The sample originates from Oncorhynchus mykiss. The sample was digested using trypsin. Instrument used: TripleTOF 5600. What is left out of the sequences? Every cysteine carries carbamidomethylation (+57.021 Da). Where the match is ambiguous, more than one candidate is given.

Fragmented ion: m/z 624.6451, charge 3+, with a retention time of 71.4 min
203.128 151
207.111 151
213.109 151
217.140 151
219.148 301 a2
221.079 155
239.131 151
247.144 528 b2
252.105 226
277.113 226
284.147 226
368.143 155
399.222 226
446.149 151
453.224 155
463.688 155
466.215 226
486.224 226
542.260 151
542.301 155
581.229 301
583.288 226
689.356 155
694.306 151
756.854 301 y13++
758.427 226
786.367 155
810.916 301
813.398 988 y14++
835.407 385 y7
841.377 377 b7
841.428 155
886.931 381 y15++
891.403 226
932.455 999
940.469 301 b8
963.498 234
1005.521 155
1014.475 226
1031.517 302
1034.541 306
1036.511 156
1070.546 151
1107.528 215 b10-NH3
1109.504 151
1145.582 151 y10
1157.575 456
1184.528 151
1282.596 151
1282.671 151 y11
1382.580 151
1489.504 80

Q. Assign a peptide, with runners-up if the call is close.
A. VFIDDHNVPSLEDMLK
Reliability: firm

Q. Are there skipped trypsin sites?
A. No missed sites.

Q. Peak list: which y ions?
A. y7, y10, y11, y13, y14 and y15.

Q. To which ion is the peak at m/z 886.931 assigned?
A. The annotation at m/z 886.931 is y15++, which stands for the last 15 residues (FIDDHNVPSLEDMLK), charge 2+.

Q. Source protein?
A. Phosphatidylinositol-3,4,5-trisphosphate 3-phosphatase (A0A8C7RAS6), residues 165 to 180 (shared; other genes: 4).